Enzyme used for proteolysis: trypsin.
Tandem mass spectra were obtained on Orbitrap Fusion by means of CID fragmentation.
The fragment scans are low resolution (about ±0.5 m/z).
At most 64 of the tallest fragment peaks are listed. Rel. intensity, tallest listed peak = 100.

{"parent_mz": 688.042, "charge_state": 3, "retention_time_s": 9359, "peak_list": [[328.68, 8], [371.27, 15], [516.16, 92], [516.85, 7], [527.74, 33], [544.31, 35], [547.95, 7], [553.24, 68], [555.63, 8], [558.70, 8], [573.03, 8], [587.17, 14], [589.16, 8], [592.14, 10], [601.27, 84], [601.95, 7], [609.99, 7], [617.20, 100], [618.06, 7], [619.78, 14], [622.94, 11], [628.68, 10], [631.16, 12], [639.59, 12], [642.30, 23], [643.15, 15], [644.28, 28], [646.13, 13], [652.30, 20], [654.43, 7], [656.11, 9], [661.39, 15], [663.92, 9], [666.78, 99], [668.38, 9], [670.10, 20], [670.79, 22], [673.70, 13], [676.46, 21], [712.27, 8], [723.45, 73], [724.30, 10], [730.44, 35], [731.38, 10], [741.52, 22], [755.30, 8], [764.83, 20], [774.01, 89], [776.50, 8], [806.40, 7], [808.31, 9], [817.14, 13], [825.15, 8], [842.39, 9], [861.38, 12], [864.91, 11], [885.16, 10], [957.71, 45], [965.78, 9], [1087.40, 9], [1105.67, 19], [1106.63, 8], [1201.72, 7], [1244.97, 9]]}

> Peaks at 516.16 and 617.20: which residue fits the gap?
The interval measures 101.04 and matches threonine (T), residue mass 101.05.

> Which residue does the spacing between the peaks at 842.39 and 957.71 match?
They sit 115.32 apart, and that matches aspartate (D) (residue mass 115.03).

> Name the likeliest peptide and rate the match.
[TMT6plex]-VSILVTDPFMLTPEDR (99%)

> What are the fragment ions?
y4+ (516.16), y5+ +T (617.20), y6+ +L (730.44), y7+ +M (861.38), y9+ +PF (1105.67), y9++ (553.24), y11++ +TD (661.39), b4+ (642.30), b5+ +V (741.52), b6+ +T (842.39), b7+ +D (957.71), b8++ +P (527.74), b9+ +F (1201.72), b9++ (601.27), b10++ +M (666.78), b11++ +L (723.45), b12++ +T (774.01), y5+ 13C (618.06), y6+ 13C (731.38), y9+ 13C (1106.63)

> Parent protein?
alpha-1,6-mannosyl-glycoprotein 6-beta-N-acetylglucosaminyltransferase (PAPYR_1100, A0ABQ8UUD4), residues 72 to 87.

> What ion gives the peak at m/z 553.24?
The ion y9++ accounts for m/z 553.24: the last 9 residues (PFMLTPEDR), charge 2+.

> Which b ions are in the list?
b4, b5, b6, b7, b8, b9, b10, b11 and b12.